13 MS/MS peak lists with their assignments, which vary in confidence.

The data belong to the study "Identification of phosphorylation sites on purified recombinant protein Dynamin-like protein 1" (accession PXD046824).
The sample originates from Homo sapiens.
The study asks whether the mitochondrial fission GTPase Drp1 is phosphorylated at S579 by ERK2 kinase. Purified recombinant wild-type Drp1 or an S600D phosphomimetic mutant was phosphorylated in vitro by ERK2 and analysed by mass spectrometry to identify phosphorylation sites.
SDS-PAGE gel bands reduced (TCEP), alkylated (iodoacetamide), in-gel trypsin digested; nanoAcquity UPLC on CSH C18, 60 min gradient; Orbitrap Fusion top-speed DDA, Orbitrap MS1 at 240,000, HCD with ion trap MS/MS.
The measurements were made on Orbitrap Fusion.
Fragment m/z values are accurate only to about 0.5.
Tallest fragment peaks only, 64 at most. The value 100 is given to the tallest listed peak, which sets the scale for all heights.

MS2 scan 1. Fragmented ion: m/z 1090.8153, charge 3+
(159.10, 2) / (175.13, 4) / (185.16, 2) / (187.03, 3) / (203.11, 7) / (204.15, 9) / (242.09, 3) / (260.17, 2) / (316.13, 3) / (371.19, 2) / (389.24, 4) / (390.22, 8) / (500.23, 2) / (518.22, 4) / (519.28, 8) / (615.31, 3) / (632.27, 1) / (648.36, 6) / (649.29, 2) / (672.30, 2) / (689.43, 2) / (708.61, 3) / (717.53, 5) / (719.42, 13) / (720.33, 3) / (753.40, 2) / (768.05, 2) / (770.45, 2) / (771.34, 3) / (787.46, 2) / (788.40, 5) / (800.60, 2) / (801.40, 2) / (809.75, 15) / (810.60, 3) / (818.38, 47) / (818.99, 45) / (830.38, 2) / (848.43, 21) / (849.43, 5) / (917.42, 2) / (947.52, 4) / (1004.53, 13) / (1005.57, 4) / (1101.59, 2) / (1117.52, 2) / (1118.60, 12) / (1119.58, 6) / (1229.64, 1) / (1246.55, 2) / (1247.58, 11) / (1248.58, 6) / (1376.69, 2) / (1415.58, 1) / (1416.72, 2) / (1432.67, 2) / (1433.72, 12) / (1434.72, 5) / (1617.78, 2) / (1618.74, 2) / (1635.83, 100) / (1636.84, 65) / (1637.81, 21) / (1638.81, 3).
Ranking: none found

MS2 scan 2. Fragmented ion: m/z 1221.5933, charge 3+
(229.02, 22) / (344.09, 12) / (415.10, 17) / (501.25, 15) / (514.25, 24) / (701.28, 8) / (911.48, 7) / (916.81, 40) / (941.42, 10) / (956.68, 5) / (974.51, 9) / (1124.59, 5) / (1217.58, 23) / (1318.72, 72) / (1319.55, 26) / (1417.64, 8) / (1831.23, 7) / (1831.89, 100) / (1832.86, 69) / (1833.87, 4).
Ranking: no peptide assigned

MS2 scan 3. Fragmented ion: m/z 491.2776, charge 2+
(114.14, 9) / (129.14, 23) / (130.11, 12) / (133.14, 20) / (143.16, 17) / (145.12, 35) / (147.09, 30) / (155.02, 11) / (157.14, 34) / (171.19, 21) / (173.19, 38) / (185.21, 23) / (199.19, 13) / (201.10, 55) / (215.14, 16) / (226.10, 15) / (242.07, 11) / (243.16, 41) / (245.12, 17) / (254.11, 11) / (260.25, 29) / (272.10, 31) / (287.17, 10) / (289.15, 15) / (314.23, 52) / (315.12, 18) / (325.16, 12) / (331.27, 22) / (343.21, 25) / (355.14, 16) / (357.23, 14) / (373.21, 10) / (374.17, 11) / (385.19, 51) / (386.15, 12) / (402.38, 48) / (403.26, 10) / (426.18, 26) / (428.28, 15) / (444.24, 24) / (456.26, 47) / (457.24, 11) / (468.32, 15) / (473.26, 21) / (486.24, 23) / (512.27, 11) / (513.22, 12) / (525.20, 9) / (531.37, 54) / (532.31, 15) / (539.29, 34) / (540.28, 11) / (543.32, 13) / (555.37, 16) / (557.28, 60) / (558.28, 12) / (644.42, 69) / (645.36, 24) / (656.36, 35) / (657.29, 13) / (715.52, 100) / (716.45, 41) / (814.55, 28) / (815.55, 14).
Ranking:
  KAKT[+79.9663]AAAIK (0.80)
  GITMTFALK (0.10)
Fragment assignments, taking the likeliest candidate: 402.38 (y4), 147.09 (y1), 260.25 (y2), 129.14 (y1-H2O), 331.27 (y3), 473.26 (y5), 403.26 (y4 isotope)

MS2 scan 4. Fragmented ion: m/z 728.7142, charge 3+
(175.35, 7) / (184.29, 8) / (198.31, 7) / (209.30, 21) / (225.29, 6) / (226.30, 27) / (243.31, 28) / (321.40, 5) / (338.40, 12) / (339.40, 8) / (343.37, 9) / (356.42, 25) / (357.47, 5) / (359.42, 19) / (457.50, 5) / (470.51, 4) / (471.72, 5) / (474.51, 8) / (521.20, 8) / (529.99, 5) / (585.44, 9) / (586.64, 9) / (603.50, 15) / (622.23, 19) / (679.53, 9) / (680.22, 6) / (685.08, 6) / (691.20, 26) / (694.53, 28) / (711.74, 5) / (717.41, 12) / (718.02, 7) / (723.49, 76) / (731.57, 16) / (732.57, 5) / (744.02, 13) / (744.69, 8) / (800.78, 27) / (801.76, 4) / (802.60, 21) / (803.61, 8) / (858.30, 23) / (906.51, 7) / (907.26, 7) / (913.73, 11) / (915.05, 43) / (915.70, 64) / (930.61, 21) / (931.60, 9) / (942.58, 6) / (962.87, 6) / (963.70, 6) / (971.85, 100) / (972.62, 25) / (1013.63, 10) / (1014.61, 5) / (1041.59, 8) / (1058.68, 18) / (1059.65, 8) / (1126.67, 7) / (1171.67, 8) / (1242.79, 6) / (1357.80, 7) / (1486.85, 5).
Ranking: none found

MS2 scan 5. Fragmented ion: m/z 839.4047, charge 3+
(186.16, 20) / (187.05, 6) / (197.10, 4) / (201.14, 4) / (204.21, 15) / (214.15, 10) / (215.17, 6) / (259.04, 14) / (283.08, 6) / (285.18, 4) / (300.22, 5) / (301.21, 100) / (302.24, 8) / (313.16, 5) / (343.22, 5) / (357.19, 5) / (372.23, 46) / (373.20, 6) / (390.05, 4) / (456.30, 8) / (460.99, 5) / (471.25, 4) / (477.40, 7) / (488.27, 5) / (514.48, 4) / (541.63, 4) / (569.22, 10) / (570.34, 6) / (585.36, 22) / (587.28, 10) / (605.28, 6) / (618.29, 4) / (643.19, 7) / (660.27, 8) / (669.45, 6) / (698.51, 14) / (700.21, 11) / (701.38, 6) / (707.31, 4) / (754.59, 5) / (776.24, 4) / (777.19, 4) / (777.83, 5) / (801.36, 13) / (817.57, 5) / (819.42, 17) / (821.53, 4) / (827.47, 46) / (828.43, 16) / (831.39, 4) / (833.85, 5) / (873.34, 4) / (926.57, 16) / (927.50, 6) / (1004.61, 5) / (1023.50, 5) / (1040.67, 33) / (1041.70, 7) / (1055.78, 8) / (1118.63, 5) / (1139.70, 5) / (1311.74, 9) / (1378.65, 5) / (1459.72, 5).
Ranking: no reliable match

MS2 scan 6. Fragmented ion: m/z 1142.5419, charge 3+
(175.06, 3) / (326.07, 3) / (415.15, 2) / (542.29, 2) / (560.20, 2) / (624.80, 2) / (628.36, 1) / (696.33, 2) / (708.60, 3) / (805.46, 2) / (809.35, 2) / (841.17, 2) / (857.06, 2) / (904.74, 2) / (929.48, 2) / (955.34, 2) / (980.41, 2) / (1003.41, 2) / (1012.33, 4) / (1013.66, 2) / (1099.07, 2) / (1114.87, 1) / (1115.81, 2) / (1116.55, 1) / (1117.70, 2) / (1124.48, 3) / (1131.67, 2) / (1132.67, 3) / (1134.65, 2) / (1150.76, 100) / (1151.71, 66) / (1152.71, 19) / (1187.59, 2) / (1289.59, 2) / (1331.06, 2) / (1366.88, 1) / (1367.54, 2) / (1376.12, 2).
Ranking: not identified

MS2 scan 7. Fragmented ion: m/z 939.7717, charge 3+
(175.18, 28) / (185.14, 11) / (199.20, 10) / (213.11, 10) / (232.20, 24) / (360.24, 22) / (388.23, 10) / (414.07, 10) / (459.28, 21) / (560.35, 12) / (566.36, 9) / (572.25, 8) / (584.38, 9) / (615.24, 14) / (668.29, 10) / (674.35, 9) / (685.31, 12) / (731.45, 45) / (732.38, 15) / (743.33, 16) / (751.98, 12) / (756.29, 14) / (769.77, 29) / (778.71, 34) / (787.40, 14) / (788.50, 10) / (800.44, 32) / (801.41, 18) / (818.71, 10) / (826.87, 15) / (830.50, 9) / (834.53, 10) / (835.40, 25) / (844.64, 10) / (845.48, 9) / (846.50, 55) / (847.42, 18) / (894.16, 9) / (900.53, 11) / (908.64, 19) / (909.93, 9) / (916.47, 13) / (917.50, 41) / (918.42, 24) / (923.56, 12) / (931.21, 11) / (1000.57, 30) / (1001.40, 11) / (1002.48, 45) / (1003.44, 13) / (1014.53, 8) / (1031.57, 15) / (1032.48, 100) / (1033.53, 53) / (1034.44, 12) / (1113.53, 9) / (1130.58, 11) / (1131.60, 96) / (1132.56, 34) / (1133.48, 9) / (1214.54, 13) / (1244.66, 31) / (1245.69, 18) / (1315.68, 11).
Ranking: unknown

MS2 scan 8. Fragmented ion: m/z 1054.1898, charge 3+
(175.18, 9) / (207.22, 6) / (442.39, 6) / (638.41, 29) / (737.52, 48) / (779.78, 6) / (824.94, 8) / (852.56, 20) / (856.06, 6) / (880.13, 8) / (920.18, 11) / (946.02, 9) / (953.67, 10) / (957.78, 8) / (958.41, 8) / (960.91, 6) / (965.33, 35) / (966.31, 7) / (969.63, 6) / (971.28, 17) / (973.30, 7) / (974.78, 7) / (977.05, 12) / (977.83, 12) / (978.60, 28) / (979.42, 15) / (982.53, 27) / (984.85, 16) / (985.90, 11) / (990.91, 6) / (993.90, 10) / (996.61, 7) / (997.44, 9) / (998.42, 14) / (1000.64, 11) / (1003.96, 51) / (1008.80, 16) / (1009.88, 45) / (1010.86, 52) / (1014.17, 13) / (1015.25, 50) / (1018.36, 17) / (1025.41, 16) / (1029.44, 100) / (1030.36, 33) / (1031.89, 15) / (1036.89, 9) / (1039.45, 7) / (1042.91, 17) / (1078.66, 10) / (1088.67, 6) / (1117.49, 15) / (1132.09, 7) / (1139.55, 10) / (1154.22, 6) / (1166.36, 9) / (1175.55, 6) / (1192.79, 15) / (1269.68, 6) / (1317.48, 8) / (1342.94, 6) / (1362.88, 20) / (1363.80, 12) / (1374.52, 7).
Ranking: none found

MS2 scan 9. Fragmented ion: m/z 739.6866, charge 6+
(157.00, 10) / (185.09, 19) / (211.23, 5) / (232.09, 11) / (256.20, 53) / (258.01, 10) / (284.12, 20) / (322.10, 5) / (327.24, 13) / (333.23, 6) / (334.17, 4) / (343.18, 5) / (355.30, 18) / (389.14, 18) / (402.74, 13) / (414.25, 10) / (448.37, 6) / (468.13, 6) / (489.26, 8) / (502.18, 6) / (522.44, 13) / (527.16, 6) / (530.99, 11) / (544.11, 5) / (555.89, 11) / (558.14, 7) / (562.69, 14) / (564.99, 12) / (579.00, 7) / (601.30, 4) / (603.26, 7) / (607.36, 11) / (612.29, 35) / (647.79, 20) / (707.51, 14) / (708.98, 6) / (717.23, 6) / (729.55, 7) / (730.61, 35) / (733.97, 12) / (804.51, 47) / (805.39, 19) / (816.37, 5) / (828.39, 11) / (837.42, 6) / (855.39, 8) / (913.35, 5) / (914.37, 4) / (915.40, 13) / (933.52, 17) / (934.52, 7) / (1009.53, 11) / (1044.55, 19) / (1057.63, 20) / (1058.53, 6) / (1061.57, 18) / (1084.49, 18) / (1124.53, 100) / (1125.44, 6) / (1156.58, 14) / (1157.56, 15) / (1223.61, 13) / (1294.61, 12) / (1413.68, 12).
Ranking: none found

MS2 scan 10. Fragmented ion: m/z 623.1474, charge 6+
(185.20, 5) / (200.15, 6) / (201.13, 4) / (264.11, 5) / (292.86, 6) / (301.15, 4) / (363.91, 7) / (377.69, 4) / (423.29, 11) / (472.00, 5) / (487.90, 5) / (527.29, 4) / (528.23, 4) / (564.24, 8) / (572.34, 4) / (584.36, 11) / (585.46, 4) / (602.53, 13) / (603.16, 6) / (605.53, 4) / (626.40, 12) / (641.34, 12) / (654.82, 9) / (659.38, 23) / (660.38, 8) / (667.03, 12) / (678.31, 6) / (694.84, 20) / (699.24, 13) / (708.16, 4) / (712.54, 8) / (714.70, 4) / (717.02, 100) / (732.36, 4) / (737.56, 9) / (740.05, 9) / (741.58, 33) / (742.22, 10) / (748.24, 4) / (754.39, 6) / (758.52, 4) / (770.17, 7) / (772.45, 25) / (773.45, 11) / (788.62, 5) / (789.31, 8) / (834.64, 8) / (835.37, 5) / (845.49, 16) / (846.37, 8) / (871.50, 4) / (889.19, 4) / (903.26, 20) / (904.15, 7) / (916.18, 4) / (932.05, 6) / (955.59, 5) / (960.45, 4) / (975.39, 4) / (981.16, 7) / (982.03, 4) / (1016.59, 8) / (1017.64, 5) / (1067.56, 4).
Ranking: unknown

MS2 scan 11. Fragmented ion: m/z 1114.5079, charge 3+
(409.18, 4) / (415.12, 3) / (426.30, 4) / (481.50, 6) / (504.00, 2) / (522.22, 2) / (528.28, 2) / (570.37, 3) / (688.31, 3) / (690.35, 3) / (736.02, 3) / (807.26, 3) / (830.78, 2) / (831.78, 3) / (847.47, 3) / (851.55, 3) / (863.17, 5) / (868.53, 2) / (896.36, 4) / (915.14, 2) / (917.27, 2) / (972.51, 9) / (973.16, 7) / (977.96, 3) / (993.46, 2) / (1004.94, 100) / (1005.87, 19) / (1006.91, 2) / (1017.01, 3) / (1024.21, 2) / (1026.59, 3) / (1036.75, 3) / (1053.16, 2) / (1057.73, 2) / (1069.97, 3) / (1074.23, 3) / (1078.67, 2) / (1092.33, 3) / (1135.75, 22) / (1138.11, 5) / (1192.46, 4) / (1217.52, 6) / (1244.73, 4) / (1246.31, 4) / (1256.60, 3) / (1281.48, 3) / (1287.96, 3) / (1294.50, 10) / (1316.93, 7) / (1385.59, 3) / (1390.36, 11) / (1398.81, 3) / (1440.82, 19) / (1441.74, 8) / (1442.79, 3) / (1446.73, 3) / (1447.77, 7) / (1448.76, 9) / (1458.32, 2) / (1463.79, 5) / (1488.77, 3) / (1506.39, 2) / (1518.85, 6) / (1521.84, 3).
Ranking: unassigned

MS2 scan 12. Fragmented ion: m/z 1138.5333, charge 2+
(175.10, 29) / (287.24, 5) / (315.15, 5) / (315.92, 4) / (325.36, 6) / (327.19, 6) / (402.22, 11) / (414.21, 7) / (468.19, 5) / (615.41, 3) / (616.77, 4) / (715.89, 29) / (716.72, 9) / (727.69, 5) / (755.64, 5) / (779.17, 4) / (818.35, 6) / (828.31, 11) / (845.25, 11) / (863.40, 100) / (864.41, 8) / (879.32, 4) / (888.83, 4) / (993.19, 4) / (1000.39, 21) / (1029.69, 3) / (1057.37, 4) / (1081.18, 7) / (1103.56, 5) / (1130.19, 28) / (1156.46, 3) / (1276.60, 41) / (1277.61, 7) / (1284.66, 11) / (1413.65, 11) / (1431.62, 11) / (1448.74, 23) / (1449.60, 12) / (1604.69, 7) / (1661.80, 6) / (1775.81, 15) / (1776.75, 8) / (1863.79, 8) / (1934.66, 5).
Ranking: none found

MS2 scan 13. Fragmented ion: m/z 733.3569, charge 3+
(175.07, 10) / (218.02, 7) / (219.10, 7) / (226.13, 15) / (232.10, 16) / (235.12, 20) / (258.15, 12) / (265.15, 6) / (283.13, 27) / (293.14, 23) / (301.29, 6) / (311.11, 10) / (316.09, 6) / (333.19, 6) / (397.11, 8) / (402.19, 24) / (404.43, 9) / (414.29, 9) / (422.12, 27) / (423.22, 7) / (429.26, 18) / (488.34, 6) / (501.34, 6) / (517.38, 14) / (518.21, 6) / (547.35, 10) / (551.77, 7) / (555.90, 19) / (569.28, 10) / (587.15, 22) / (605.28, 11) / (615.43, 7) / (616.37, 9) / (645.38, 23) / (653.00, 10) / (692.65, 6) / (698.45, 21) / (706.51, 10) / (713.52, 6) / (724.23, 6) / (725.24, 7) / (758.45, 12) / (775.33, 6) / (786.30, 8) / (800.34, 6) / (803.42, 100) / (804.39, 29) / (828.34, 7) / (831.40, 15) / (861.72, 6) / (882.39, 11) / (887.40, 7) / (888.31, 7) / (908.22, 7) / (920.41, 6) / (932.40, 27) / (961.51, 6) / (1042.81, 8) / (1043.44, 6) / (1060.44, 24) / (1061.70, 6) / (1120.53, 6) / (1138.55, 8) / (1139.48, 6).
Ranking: unidentified